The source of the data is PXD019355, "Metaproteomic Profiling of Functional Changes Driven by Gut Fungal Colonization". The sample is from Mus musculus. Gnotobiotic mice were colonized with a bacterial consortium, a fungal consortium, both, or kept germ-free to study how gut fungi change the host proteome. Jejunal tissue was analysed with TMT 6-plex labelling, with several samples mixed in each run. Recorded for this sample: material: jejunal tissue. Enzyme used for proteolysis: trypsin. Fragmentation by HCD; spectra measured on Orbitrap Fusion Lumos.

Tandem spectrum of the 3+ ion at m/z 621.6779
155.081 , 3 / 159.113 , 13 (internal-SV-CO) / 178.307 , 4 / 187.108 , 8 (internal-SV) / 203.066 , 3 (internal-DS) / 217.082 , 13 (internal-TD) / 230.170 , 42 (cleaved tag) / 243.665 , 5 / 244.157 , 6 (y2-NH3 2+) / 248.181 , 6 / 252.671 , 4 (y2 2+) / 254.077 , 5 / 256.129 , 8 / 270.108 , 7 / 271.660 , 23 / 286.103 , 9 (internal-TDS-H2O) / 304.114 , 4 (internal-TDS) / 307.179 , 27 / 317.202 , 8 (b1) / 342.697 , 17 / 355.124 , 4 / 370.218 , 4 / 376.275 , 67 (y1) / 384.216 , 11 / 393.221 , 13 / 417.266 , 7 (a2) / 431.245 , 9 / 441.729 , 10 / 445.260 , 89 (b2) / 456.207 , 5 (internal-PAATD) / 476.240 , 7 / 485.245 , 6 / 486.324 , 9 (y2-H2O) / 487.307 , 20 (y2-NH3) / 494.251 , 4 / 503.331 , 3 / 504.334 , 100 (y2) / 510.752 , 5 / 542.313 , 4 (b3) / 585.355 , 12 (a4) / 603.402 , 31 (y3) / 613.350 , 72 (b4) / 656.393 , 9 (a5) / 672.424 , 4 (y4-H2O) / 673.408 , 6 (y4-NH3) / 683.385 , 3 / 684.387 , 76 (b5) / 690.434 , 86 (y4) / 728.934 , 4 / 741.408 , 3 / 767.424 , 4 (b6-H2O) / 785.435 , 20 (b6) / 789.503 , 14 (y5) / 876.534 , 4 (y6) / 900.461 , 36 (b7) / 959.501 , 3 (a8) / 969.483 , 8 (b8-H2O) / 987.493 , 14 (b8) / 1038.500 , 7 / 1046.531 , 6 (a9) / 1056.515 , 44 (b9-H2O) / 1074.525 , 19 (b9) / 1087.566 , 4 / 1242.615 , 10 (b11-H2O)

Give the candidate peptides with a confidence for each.
1) (+229.16)-SQPAATDSSVSVQK(+229.16) - 0.99

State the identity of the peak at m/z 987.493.
Peak at m/z 987.493, assigned b8: the first 8 residues (SQPAATDS), charge 1+.

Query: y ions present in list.
y1, y2, y3, y4, y5 and y6.